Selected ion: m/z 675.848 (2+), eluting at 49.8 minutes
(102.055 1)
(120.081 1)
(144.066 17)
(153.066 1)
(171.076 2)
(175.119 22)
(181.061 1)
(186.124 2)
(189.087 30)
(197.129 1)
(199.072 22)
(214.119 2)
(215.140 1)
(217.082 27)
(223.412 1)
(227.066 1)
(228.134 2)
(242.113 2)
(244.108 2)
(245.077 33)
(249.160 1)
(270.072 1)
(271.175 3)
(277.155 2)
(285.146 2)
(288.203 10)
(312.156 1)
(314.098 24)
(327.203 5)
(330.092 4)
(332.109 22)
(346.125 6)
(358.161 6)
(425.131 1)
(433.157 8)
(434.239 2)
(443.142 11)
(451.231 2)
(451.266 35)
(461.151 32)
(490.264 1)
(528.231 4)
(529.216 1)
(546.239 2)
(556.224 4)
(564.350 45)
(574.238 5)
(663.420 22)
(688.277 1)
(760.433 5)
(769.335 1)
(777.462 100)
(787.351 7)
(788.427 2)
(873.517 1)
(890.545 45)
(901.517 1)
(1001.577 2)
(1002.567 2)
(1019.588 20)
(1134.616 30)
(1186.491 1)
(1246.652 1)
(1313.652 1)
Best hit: DTDEINVIYIR
Conf.: confident, 99%
Close rivals: none
Mods: none
Intensity explained: 92%
Cleavages seen: 9 of 10
Order taken from the database: D1-T2
Explained peaks:
  175.119 y1
  288.203 y2
  451.266 y3
  564.350 y4
  663.420 y5
  777.462 y6
  890.545 y7
  1019.588 y8
  1134.616 y9
  217.082 b2
  332.109 b3
  461.151 b4
  574.238 b5
  688.277 b6
  787.351 b7
  271.175 y2-NH3
  434.239 y3-NH3
  760.433 y6-NH3
  873.517 y7-NH3
  1001.577 y8-H2O
  1002.567 y8-NH3
  199.072 b2-H2O
  314.098 b3-H2O
  443.142 b4-H2O
  556.224 b5-H2O
  769.335 b7-H2O
  189.087 a2
  433.157 a4
  546.239 a5
  186.124 NV-CO internal
  214.119 NV internal
  227.066 DE-H2O internal
  228.134 IN internal
  245.077 DE internal
  249.160 IY-CO internal
  277.155 IY internal
  327.203 INV internal
  346.125 TDE internal
  358.161 DEI internal
  490.264 NVIY internal
  102.055 imm. E

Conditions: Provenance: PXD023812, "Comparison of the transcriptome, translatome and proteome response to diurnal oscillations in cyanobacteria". Sampled organism(s): Synechocystis sp. PCC 6803 substr. GT-I. Sample conditions: strain: PCC 6803 substrain GT-I; material: cells; medium: BG-11; setting: turbidostat photobioreactor, artificial day-night light regime, 7% CO2. Digest: trypsin. Measured on Q Exactive HF (HCD).